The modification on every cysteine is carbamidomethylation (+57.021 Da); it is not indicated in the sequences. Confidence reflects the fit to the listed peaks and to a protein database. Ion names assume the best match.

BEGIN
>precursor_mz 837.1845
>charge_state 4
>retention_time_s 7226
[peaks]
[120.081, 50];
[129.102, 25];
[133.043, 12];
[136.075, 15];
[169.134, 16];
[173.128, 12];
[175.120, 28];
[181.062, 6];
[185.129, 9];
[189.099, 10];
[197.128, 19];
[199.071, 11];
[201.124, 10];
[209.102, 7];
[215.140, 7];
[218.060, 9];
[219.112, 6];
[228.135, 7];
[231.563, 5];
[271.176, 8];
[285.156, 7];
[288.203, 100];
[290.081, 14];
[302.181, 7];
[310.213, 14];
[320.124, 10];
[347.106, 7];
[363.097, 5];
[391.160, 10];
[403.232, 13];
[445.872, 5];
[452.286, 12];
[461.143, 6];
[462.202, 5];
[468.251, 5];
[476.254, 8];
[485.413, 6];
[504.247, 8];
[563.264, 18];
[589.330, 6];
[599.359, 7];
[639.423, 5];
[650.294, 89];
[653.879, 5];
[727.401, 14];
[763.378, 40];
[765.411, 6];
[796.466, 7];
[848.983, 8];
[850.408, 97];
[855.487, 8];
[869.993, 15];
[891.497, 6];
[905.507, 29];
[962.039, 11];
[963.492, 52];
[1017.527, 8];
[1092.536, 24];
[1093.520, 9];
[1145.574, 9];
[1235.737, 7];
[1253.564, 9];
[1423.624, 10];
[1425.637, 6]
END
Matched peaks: 120.08 -> imm F, 133.04 -> imm C(cam), 169.13 -> internal-PV-CO, 173.13 -> internal-LS-CO, 175.12 -> y1, 185.13 -> internal-IA, 197.13 -> internal-PV, 201.12 -> internal-LS, 218.06 -> internal-GC, 219.11 -> internal-FA, 228.14 -> internal-NL, 271.18 -> y2-NH3, 285.16 -> internal-LGGG, 288.20 -> y2, 290.08 -> internal-CE, 310.21 -> internal-PVI, 320.12 -> internal-N(+0.98)GF, 363.10 -> internal-SCD, 391.16 -> internal-N(+0.98)GFA, 403.23 -> y3, 452.29 -> internal-PVIAA, 468.25 -> b4-NH3, 563.26 -> y4, 650.29 -> y5, 653.88 -> b12 2+, 727.40 -> b6, 763.38 -> y6, 796.47 -> b15 2+, 850.41 -> y7, 855.49 -> b7, 869.99 -> b16 2+, 905.51 -> b17 2+, 962.04 -> b18 2+, 963.49 -> y8, 1092.54 -> y9, 1235.74 -> b11, 1423.62 -> y13
Top hit: KLENLEKPVIAAIN(+0.98)GFALGGGCELSLSCDIR
P(correct): 95%
Alternatives: none
Formula: C145H241N39O47S2
Theoretical neutral mass: 3344.7108 Da
Observed mass: 3344.709 Da
Residues whose order the peaks leave open: K1-E6, P8-A11, I13-G15, G19-C22

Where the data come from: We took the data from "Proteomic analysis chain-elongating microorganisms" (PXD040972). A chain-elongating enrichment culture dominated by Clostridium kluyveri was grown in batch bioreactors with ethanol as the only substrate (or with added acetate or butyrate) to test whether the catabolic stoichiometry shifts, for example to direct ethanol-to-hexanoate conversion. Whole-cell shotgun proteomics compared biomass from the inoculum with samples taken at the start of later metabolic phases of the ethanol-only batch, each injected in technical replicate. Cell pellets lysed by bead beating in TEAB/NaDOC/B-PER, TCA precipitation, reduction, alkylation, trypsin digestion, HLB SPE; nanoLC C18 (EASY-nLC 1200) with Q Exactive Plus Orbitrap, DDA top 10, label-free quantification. Recorded for this sample: organism: Clostridium kluyveri-dominated enrichment culture; material: cell pellet; medium: mineral medium. Enzyme used for proteolysis: trypsin. Fragmentation was carried out by HCD.